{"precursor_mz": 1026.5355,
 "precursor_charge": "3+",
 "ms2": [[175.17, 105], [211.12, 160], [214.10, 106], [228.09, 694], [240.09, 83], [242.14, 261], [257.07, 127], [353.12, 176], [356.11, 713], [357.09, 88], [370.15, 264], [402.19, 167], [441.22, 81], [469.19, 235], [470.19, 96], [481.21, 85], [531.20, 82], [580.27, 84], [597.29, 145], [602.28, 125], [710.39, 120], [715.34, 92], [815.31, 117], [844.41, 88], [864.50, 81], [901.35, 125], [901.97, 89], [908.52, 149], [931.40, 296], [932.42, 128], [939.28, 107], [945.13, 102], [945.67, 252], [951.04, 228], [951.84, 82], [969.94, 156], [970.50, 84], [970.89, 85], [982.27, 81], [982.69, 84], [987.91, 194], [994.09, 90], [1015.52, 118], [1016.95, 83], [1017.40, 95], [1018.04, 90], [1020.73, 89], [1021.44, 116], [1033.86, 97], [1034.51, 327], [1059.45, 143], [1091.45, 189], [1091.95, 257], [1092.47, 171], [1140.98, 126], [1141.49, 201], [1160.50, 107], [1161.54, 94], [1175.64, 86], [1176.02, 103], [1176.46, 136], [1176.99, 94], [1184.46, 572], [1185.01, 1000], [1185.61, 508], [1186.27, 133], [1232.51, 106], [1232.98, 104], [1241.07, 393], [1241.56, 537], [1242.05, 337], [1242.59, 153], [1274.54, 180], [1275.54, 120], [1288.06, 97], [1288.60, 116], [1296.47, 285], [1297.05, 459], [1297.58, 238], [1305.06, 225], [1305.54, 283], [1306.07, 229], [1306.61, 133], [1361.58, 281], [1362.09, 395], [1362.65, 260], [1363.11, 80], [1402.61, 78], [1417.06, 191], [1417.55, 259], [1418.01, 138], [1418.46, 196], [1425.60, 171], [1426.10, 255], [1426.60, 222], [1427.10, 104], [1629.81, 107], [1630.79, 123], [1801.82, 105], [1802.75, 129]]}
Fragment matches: 175.17 = y1, 402.19 = y3, 531.20 = y4, 602.28 = y5, 715.34 = y6, 844.41 = y7, 931.40 = y8, 1059.45 = y9, 1160.50 = y10, 1274.54 = y11, 1402.61 = y12, 1629.81 = y14, 815.31 = y14^2, 1801.82 = y16, 901.35 = y16^2, 969.94 = y17^2, 1034.51 = y18^2, 1091.95 = y19^2, 1141.49 = y20^2, 1185.01 = y21^2, 1241.56 = y22^2, 1305.06 = y23^2, 1362.09 = y24^2, 1426.10 = y25^2, 228.09 = b2, 356.11 = b3, 469.19 = b4, 597.29 = b5, 710.39 = b6, 211.12 = b2-NH3, 580.27 = b5-NH3, 441.22 = a4, 1020.73 = precursor-H2O^3, 357.09 = b3+i, 470.19 = b4+i, 932.42 = y8+i, 1161.54 = y10+i, 1275.54 = y11+i, 1630.79 = y14+i, 1802.75 = y16+i
Rank 1: VQQLQISVDQHGDNLKNTKSEIAELNR
Estimated probability: 0.99
Modified residues: none; Theoretical neutral mass: 3076.5901 Da; Error: -1.8 ppm; Explained intensity: 45%; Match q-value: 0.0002; From protein: Keratin, type II cytoskeletal 4 (KRT4, P19013); Residues: 334-360; Organism: Homo sapiens; Precursor neutral mass: 3076.585 Da

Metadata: Organism of origin: Homo sapiens. Recorded for this sample: material: cervical cytology cells (ThinPrep liquid-based sample); method: Orbitrap Fusion Lumos, DDA. enzyme=trypsin. Fragment tolerance: 0.5 m/z.